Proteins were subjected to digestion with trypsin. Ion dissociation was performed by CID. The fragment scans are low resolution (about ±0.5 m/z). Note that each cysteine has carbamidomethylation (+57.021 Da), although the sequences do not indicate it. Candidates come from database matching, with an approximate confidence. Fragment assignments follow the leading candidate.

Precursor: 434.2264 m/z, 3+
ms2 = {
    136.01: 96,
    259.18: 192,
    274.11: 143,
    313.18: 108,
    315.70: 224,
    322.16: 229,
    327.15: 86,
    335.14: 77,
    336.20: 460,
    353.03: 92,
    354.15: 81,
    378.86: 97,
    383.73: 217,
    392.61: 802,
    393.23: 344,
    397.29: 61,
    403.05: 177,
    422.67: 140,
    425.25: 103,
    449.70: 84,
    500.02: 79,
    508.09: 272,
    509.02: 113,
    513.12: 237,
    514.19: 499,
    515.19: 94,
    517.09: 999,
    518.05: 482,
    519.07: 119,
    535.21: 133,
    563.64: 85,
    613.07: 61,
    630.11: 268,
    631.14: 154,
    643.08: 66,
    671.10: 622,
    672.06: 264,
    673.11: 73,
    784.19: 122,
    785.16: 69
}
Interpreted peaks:
274.11	y_2
403.05	y_3
517.09	y_4
259.18	y_4^2
630.11	y_5
315.70	y_5^2
397.29	y_6^2
508.09	b_4
671.10	b_5
336.20	b_5^2
784.19	b_6
392.61	b_6^2
449.70	b_7^2
514.19	b_8^2
563.64	b_9^2
500.02	y_4-NH3
613.07	y_5-NH3
327.15	b_5-H2O^2
383.73	b_6-H2O^2
136.01	imm Y
509.02	b_4+i
672.06	b_5+i
785.16	b_6+i
Possible peptides:
1. HLQEYLNEVR, probability 99%
Modifications: none | Formula: C57H89N17O18 | Monoisotopic mass: 1299.6571 Da | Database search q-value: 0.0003 | Neutral mass: 1299.657 Da